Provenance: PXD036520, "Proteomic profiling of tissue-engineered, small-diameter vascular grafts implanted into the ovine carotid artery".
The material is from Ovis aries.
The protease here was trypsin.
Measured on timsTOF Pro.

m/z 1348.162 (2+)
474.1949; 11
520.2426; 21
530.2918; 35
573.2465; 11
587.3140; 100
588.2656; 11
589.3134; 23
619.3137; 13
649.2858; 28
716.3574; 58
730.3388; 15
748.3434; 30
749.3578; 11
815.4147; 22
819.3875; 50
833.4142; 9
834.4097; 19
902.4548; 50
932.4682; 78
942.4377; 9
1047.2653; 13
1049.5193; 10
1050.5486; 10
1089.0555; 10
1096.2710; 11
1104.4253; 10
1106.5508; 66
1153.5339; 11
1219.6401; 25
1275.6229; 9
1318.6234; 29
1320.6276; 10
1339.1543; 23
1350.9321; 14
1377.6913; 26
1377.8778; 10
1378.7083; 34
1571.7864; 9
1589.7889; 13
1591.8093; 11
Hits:
1. SADFVVEAIGDDVGTLGFSVEGPSQAK (prob. 99%)
Modifications: none; Elemental formula: C118H183N29O43; Calculated mass: 2694.3025 Da; Intensity explained: 71%; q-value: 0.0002; Precursor neutral mass: 2694.309 Da; Order not shown by the fragments: S1-V5, G10-D11, D12-V13, G14-T15, P23-K27
Annotation:
474.1949; 11 (none)
520.2426; 21 (b(5))
530.2918; 35 (y(5))
573.2465; 11 (none)
587.3140; 100 (y(6))
588.2656; 11 (none)
589.3134; 23 (none)
619.3137; 13 (b(6))
649.2858; 28 (none)
716.3574; 58 (y(7))
730.3388; 15 (b(7)-H2O)
748.3434; 30 (b(7))
749.3578; 11 (none)
815.4147; 22 (y(8))
819.3875; 50 (b(8))
833.4142; 9 (none)
834.4097; 19 (none)
902.4548; 50 (y(9))
932.4682; 78 (b(9))
942.4377; 9 (none)
1047.2653; 13 (none)
1049.5193; 10 (y(10))
1050.5486; 10 (none)
1089.0555; 10 (none)
1096.2710; 11 (none)
1104.4253; 10 (none)
1106.5508; 66 (y(11))
1153.5339; 11 (none)
1219.6401; 25 (y(12))
1275.6229; 9 (none)
1318.6234; 29 (b(13))
1320.6276; 10 (none)
1339.1543; 23 (precursor-H2O^2)
1350.9321; 14 (none)
1377.6913; 26 (y(14))
1377.8778; 10 (none)
1378.7083; 34 (none)
1571.7864; 9 (b(16)-H2O)
1589.7889; 13 (b(16))
1591.8093; 11 (y(16))